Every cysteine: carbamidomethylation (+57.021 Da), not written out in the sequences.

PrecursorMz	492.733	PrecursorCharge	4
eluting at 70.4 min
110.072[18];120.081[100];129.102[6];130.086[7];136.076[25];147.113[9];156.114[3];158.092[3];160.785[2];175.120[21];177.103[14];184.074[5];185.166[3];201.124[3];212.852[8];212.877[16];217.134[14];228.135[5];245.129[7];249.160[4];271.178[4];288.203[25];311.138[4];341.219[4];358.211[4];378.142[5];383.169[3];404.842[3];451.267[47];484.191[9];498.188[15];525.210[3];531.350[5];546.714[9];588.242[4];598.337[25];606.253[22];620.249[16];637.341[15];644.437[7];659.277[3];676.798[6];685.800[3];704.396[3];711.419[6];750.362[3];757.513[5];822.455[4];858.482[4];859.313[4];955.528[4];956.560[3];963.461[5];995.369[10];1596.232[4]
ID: EEHFM(ox)ADHPFLFYIR
Assignment confidence: almost certain, 99%
Mods: oxidation on M5
Molecular formula: C93H126N22O24S
Matched intensity: 66%
Cleavages seen: 7 of 14
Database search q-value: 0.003
Protein match: Leukocyte elastase inhibitor isoform X1 (serpinb1, A0AC58I2K6)
Protein's organism: Danio rerio
Observed mass: 1966.903 Da
Order not fixed by the main ion series: E1-H8
Annotated peaks:
120.081: imm F
451.267: y3
136.076: imm Y
598.337: y4
288.203: y2
175.120: y1
110.072: imm H
620.249: b10-H2O^2
498.188: b8-H2O^2
217.134: int(PF-CO)
995.369: b8-H2O
546.714: b9-H2O^2
245.129: int(PF)
676.798: b11-H2O^2
711.419: y5
378.142: b3-H2O
858.482: y6
358.211: int(PFL)
311.138: int(FY)
271.178: y2-NH3
955.528: y7
685.800: b11^2
158.092: y1-NH3
525.210: b4-H2O

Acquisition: Organism of origin: Danio rerio. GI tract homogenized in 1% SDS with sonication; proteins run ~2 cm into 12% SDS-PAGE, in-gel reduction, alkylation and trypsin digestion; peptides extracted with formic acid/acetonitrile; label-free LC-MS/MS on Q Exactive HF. Sample details: material: gastrointestinal tract. Enzyme: trypsin. The peptide ions were fragmented by HCD; the mass spectrometer was Q Exactive HF.